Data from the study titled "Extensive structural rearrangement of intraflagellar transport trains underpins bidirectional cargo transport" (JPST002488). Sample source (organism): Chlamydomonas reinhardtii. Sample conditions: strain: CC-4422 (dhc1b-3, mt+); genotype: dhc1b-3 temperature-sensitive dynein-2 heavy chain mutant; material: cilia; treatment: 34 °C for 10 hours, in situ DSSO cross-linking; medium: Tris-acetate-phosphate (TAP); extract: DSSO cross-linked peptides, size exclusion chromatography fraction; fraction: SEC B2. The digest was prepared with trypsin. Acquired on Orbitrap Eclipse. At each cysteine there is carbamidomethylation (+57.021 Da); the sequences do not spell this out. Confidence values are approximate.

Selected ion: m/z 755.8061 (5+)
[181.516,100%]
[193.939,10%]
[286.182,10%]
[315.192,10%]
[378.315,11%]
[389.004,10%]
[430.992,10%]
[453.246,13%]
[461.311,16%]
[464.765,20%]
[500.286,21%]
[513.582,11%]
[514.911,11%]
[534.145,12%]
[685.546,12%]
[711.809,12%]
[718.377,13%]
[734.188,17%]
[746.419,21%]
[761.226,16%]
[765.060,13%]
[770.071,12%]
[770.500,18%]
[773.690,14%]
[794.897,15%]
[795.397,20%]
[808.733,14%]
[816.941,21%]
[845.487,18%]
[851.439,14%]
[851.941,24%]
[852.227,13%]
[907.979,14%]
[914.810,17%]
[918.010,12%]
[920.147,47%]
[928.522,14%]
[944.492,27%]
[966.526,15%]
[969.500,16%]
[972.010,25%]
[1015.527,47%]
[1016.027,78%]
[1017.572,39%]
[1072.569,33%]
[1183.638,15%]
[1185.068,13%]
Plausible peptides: {"AYRELLVTAPGLGQYISGAILFEETLYQSTASGKK": "high"}
Calculated monoisotopic mass: 3773.9880 Da
Bond coverage: 11 of 34
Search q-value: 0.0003
From protein: Fructose-bisphosphate aldolase 1, chloroplastic (ALDCHL, Q42690)
Observed mass: 3773.994 Da
Stretches of unproven order: A1-L6, T8-A9, P10-Y15, G18-A19, F22-E24, T25-L26, Y27-K35
Labelled peaks:
| m/z | ion |
|---|---|
| 1016.027 | y19++ iso1 |
| 920.147 | y26+++ |
| 1015.527 | y19++ |
| 1017.572 | b9 |
| 972.010 | y18++ |
| 851.941 | y15++ iso1 |
| 746.419 | b6 |
| 500.286 | b9-H2O++ |
| 816.941 | b15++ |
| 795.397 | y14++ iso1 |
| 464.765 | b8-H2O++ |
| 845.487 | b7 |
| 969.500 | y9 |
| 1183.638 | y11 |
| 794.897 | y14++ |
| 851.439 | y15++ |
| 907.979 | y16++ |
| 928.522 | b8-H2O |
| 453.246 | internal PGLGQ |